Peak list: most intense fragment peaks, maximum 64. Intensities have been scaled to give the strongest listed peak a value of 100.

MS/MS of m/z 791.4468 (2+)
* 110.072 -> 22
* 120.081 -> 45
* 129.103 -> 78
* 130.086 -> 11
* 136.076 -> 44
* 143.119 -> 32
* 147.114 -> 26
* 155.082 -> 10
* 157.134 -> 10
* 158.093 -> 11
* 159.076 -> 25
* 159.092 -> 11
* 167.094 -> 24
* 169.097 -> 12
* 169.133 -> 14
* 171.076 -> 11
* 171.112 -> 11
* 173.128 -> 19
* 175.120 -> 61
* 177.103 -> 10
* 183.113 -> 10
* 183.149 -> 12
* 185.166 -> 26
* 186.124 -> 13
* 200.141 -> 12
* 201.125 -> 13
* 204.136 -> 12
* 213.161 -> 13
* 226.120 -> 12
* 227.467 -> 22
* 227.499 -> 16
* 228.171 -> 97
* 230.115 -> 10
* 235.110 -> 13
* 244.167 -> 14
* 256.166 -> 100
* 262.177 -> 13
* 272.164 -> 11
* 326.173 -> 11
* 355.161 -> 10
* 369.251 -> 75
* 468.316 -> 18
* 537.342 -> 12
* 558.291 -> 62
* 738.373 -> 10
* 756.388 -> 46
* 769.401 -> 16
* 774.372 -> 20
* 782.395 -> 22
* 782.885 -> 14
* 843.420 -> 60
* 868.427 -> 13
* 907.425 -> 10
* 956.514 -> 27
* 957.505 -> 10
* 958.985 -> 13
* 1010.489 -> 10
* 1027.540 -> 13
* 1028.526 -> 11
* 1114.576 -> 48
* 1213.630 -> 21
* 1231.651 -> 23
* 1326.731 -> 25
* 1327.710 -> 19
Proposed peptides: {"(+57.02)-VVLVSAISPTPAGEGK": "more likely than not, 65%", "none of these": "less likely, 35%"}
Neutral mass: 1580.879 Da
Identified fragments: 256.166 b2 | 228.171 a2 | 129.103 a1 | 369.251 b3 | 558.291 y6 | 843.420 y9 | 1114.576 y12 | 756.388 y8 | 956.514 y10 | 147.114 y1 | 185.166 int(VL-CO) | 1326.731 y14 | 159.076 int(SA) | 1213.630 y13 | 173.128 int(IS-CO) | 468.316 b4 | 201.125 int(IS) | 1027.540 y11 | 213.161 int(VL) | 186.124 y2-H2O | 204.136 y2 | 169.097 int(PA) | 226.120 int(PAG) | 537.342 b5-H2O | 130.086 y1-NH3 | 183.113 int(IS-H2O) | 738.373 y8-H2O | 355.161 int(PAGE)

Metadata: The protease used was trypsin. Mass spectrometer: Q Exactive HF. Fragmentation method: HCD.